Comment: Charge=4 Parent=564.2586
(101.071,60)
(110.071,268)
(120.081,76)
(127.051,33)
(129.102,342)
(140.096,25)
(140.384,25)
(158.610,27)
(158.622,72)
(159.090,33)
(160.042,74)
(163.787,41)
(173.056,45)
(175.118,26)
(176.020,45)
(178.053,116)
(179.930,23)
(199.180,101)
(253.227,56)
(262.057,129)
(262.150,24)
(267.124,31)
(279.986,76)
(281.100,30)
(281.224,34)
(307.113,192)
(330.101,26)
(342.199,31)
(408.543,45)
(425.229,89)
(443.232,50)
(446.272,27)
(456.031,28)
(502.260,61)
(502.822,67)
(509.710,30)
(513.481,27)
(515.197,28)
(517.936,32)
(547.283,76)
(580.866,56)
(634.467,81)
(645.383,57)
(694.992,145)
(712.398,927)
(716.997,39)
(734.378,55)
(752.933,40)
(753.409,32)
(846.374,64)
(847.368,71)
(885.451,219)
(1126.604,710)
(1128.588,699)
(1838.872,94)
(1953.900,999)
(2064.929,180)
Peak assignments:
175.118	y1
502.260	y4
712.398	y6
425.229	y7^2+
1838.872	y14
1953.900	y15
173.056	b2
2064.929	y16-NH3
515.197	b8-H2O^2+
101.071	imm Q
110.071	imm H
159.090	imm W
Peptide call: DGQDC(cam)ERWNMLHPLETPR
Posterior probability: 0.90
Modified residues: carbamidomethylation on C5; Monoisotopic mass: 2253.0055 Da; Precursor mass error: -0.1 ppm; Matched intensity: 40%; Cleavages seen: 7 of 17; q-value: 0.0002; Taxon: Escherichia coli; Observed mass: 2253.005 Da

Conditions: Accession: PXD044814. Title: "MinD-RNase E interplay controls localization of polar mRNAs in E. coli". The sample was prepared from Escherichia coli. The digest was prepared with trypsin. Acquisition was done on Q Exactive Plus. Charge deconvolution was applied to those fragments whose charge was readable.